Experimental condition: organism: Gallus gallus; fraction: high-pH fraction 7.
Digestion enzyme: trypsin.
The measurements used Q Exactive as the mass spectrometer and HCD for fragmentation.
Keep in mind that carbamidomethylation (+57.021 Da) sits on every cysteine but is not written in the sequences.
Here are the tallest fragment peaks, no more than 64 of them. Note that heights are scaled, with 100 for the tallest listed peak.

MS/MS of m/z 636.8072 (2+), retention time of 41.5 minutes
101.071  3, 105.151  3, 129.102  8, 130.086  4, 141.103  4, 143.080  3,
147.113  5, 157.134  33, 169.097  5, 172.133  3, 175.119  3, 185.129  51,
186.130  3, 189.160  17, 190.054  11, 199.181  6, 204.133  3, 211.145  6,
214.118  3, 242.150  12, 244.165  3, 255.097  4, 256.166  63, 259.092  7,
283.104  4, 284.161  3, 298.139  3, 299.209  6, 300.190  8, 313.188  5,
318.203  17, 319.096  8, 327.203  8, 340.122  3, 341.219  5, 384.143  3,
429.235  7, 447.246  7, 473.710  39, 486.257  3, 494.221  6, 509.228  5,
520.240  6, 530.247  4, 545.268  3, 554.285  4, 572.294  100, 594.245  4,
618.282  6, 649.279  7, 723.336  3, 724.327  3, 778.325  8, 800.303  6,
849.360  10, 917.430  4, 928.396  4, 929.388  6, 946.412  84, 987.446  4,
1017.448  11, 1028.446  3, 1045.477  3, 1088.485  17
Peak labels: 946.412 y9+, 256.166 b3+, 185.129 b2+, 473.710 y9++, 157.134 a2+, 1088.485 y11+, 1017.448 y10+, 849.360 y8+, 327.203 b4+, 778.325 y7+, 129.102 y1-H2O+, 259.092 internal EE, 649.279 y6+, 299.209 a4+, 520.240 y5+, 929.388 y9-NH3+, 509.228 y10++, 169.097 internal AP, 147.113 y1+, 141.103 internal AP-CO, 928.396 y9-H2O+, 130.086 y1-NH3+, 186.130 b2+ M+1, 143.080 internal AA, 298.139 internal PAE
Top hit: ALAAPAEENGSDK
How sure: 99%
Close rivals: nothing close
Formula: C52H85N15O22
Monoisotopic mass: 1271.5994 Da
Matched intensity: 57%
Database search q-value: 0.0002
Source protein: protein-serine/threonine phosphatase (PPM1G, A0A8V0Y864)
Residues whose order the peaks leave open: A1-L2, N9-D12